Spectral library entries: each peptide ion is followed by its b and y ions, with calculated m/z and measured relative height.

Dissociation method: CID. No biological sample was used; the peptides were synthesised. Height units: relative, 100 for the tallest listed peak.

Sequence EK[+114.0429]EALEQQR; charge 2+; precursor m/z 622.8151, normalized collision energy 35
mz 560.279 intens 100 y4
mz 673.363 intens 62 y5
mz 431.236 intens 61 y3
mz 744.400 intens 61 y6
mz 873.442 intens 58 y7
mz 501.230 intens 23 b3
mz 558.294 intens 20 y8++
mz 303.178 intens 19 y2
mz 372.188 intens 18 b2
mz 535.759 intens 14 b8++
mz 685.352 intens 12 b5
mz 814.394 intens 12 b6
mz 572.267 intens 7 b4
mz 1070.511 intens 6 b8
mz 372.704 intens 4 y6++
mz 437.225 intens 4 y7++
mz 942.453 intens 4 b7
mz 286.637 intens 2 b4++
mz 175.119 intens 1 y1
mz 471.730 intens 1 b7++

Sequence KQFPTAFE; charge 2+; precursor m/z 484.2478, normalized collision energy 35
mz 820.435 intens 100 b7
mz 564.266 intens 89 y5
mz 404.229 intens 84 b3
mz 673.367 intens 75 b6
mz 295.129 intens 70 y2
mz 410.721 intens 46 b7++
mz 711.335 intens 37 y6
mz 467.214 intens 24 y4
mz 148.060 intens 23 y1
mz 602.330 intens 13 b5
mz 257.161 intens 11 b2
mz 366.166 intens 9 y3
mz 501.282 intens 4 b4
mz 337.187 intens 3 b6++
mz 839.393 intens 1 y7

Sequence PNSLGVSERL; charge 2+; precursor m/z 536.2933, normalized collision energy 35
mz 660.367 intens 100 y6
mz 504.278 intens 60 y4
mz 860.484 intens 50 y8
mz 387.229 intens 26 y7++
mz 470.746 intens 26 b9++
mz 773.452 intens 26 y7
mz 212.103 intens 23 b2
mz 603.346 intens 23 y5
mz 299.135 intens 18 b3
mz 568.309 intens 16 b6
mz 412.219 intens 15 b4
mz 974.527 intens 15 y9
mz 469.241 intens 11 b5
mz 487.767 intens 11 y9++
mz 417.246 intens 8 y3
mz 288.203 intens 5 y2
mz 655.341 intens 5 b7
mz 430.745 intens 4 y8++
mz 940.485 intens 3 b9
mz 302.177 intens 2 y5++
mz 784.384 intens 2 b8

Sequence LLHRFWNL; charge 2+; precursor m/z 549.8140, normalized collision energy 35
mz 436.730 intens 100 y6++
mz 484.267 intens 49 b7++
mz 493.272 intens 20 y7++
mz 872.453 intens 20 y6
mz 853.483 intens 15 b6
mz 735.394 intens 13 y5
mz 427.245 intens 11 b6++
mz 520.335 intens 9 b4
mz 667.404 intens 8 b5
mz 364.234 intens 7 b3
mz 246.145 intens 5 y2
mz 227.175 intens 3 b2
mz 432.224 intens 3 y3
mz 579.293 intens 3 y4
mz 334.206 intens 2 b5++
mz 967.526 intens 2 b7

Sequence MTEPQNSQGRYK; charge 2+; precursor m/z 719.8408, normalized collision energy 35
mz 539.275 intens 100 y9++
mz 1077.544 intens 30 y9
mz 852.432 intens 12 y7
mz 603.797 intens 11 y10++
mz 654.321 intens 9 y11++
mz 523.299 intens 8 y4
mz 738.389 intens 8 y6
mz 651.357 intens 5 y5
mz 701.292 intens 5 b6
mz 1129.505 intens 5 b10
mz 587.249 intens 3 b5
mz 1206.586 intens 3 y10
mz 1292.569 intens 3 b11
mz 310.176 intens 2 y2
mz 466.277 intens 2 y3
mz 646.788 intens 2 b11++
mz 980.491 intens 2 y8
mz 362.138 intens 1 b3
mz 490.749 intens 1 y8++
mz 565.256 intens 1 b10++

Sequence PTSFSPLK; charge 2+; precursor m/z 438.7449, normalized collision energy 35
mz 678.382 intens 100 y6
mz 779.430 intens 38 y7
mz 199.108 intens 24 b2
mz 591.350 intens 11 y5
mz 357.250 intens 7 y3
mz 147.113 intens 5 y1
mz 444.282 intens 5 y4
mz 730.377 intens 5 b7
mz 520.240 intens 3 b5
mz 286.140 intens 2 b3
mz 260.197 intens 1 y2

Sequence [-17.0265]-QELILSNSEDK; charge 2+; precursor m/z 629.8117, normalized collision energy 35
mz 792.373 intens 100 y7
mz 679.289 intens 62 y6
mz 467.250 intens 55 b4
mz 580.334 intens 45 b5
mz 354.166 intens 14 b3
mz 592.257 intens 13 y5
mz 478.214 intens 7 y4
mz 667.366 intens 7 b6
mz 905.457 intens 5 y8
mz 509.774 intens 4 y9++
mz 262.140 intens 2 y2
mz 391.182 intens 2 y3
mz 997.484 intens 2 b9
mz 1112.511 intens 2 b10
mz 781.409 intens 1 b7
mz 868.441 intens 1 b8

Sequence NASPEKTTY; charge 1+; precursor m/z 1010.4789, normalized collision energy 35
mz 738.367 intens 100 y6
mz 829.405 intens 44 b8
mz 728.357 intens 37 b7
mz 825.399 intens 33 y7
mz 512.271 intens 18 y4
mz 627.310 intens 8 b6
mz 896.436 intens 7 y8
mz 499.215 intens 4 b5
mz 641.314 intens 2 y5

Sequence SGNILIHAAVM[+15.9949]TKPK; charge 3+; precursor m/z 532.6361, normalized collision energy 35
mz 612.860 intens 100 y11++
mz 669.402 intens 44 y12++
mz 726.424 intens 42 y13++
mz 556.318 intens 24 y10++
mz 499.776 intens 19 y9++
mz 754.935 intens 14 y14++
mz 259.104 intens 11 b3
mz 620.344 intens 10 y5
mz 372.261 intens 9 y3
mz 244.166 intens 7 y2
mz 473.308 intens 7 y4
mz 676.871 intens 7 b13++
mz 719.412 intens 7 y6
mz 485.272 intens 6 b5
mz 360.210 intens 4 y6++
mz 431.247 intens 4 y8++
mz 488.782 intens 4 b10++
mz 861.486 intens 4 y8
mz 725.398 intens 3 b14++
mz 877.489 intens 3 b9
mz 310.675 intens 2 y5++
mz 395.728 intens 2 y7++
mz 439.248 intens 2 b9++
mz 562.300 intens 2 b11++
mz 598.356 intens 2 b6
mz 735.415 intens 2 b7
mz 790.449 intens 2 y7
mz 806.452 intens 1 b8
mz 976.557 intens 1 b10

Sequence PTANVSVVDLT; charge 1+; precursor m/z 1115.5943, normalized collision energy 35
mz 996.536 intens 100 b10
mz 883.452 intens 65 b9
mz 483.256 intens 36 b5
mz 768.425 intens 31 b8
mz 669.357 intens 19 b7
mz 570.288 intens 15 b6
mz 384.188 intens 9 b4
mz 633.345 intens 8 y6
mz 732.414 intens 3 y7

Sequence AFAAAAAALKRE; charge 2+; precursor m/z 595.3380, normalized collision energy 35
mz 758.420 intens 100 b9
mz 687.415 intens 80 y6
mz 486.285 intens 73 y10++
mz 829.489 intens 61 y8
mz 616.378 intens 54 y5
mz 521.811 intens 49 b11++
mz 432.224 intens 44 b5
mz 450.767 intens 34 y9++
mz 219.113 intens 32 b2
mz 545.341 intens 32 y4
mz 290.150 intens 27 b3
mz 559.819 intens 24 y11++
mz 900.526 intens 24 y9
mz 971.563 intens 24 y10
mz 503.261 intens 22 b6
mz 574.298 intens 20 b7
mz 361.187 intens 17 b4
mz 415.248 intens 17 y8++
mz 304.162 intens 15 y2
mz 645.336 intens 12 b8
mz 1042.616 intens 5 b11
mz 344.211 intens 2 y6++

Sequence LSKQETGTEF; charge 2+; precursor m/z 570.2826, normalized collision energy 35
mz 487.743 intens 100 b9++
mz 687.367 intens 43 b6
mz 939.442 intens 42 y8
mz 586.320 intens 36 b5
mz 845.436 intens 31 b8
mz 554.246 intens 30 y5
mz 974.479 intens 30 b9
mz 470.225 intens 22 y8++
mz 457.277 intens 19 b4
mz 811.347 intens 18 y7
mz 1026.474 intens 17 y9
mz 453.198 intens 14 y4
mz 295.129 intens 9 y2
mz 744.389 intens 9 b7
mz 201.123 intens 8 b2
mz 329.218 intens 7 b3
mz 683.288 intens 7 y6
mz 166.086 intens 6 y1
mz 396.177 intens 6 y3
mz 423.222 intens 5 b8++
mz 513.741 intens 2 y9++
mz 372.698 intens 1 b7++